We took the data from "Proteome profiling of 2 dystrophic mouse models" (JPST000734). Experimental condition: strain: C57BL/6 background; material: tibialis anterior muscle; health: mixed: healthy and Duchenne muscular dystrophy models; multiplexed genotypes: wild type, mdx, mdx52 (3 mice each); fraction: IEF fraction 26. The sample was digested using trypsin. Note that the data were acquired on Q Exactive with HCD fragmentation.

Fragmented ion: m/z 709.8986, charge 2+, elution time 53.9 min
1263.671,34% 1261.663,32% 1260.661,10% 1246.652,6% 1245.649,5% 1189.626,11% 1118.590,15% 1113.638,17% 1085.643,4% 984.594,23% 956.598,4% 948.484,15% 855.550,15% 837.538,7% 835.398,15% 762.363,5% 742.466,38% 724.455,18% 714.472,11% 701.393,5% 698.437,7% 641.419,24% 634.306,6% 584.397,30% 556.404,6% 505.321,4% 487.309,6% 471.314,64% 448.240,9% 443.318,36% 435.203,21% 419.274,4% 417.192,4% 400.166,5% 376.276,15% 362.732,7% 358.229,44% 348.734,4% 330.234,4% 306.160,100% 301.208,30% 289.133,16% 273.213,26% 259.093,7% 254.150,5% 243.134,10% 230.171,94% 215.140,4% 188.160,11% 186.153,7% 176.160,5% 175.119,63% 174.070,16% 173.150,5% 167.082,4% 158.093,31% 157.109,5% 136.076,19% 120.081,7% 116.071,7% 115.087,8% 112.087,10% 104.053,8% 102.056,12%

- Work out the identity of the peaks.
  102.056 immonium E | 104.053 immonium M | 112.087 immonium R-NH3 | 157.109 y1-H2O | 158.093 y1-NH3 | 175.119 y1 | 215.140 int. TL | 230.171 cleaved tag | 243.134 int. LE | 259.093 int. EE | 273.213 a1 | 289.133 y2-NH3 | 301.208 b1 | 306.160 y2 | 330.234 a2 | 358.229 b2 | 417.192 y3-H2O | 435.203 y3 | 443.318 a3 | 471.314 b3 | 556.404 a4 | 584.397 b4 | 641.419 b5 | 714.472 a6 | 724.455 b6-H2O | 742.466 b6 | 835.398 y7 | 837.538 b7-H2O | 855.550 b7 | 948.484 y8 | 956.598 a8 | 984.594 b8 | 1085.643 a9 | 1113.638 b9 | 1118.590 y10

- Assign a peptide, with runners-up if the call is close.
  (+229.16)-AGLLGTLEEMR (confidence 99%)